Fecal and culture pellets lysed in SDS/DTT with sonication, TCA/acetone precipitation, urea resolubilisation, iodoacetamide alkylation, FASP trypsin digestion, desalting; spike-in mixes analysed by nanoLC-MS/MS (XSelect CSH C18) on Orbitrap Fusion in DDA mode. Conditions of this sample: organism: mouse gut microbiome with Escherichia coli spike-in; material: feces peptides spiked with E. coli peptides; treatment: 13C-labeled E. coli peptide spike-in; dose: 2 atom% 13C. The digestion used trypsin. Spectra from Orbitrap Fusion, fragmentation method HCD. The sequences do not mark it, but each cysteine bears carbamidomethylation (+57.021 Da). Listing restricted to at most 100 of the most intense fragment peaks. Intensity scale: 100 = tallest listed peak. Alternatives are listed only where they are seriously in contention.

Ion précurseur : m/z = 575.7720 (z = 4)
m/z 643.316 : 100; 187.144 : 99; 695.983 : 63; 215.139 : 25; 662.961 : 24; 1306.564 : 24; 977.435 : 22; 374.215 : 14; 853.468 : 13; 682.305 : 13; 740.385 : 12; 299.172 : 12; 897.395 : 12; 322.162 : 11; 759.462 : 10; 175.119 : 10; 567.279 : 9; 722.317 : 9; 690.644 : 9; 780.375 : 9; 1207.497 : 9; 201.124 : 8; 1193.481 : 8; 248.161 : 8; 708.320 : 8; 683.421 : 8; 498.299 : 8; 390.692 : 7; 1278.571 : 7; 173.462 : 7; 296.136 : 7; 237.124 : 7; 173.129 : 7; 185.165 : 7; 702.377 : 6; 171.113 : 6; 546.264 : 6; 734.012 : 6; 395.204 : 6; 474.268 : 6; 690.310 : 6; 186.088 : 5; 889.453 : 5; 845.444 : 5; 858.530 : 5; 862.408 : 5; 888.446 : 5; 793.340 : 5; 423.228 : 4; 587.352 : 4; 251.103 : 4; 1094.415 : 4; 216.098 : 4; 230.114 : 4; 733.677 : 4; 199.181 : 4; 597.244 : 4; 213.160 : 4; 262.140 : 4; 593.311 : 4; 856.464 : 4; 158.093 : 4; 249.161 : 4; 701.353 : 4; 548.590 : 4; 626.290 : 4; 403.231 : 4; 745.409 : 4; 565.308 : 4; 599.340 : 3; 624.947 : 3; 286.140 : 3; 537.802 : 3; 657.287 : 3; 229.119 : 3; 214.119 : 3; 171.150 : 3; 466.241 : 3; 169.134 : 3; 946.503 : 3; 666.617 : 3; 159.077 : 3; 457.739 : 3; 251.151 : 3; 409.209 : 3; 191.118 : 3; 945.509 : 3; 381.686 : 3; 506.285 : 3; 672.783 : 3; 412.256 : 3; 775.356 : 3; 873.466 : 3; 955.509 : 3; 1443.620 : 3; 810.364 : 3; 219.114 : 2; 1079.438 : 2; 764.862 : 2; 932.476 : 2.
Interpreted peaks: y1 = 175.119, y3 = 374.215, y5 = 546.264, y6 = 643.316, y6^2 = 322.162, y7 = 780.375, y7^2 = 390.692, y13^2 = 764.862, y14^3 = 548.590, y16^3 = 624.947, y17^3 = 662.961, y18^3 = 695.983, y19^3 = 733.677, b2 = 215.139, y1-NH3 = 158.093, y6-NH3 = 626.290, y7-H2O^2 = 381.686, a2 = 187.144, internal LV-CO = 185.165, internal LV = 213.160, internal VN = 214.119, internal SY = 251.103, internal LH = 251.151, y19^3+i = 734.012
Call: TLVNNDDRDSYNLHPGDAQR
Probability correct: 0.99
Molecular formula: C94H146N32O36 | Calculated monoisotopic mass: 2299.0577 Da | Precursor error: +0.5 ppm | Specificity: one end was not made by the enzyme | Stretches of unproven order: N5-D6, R8-L13, G16-D17, A18-Q19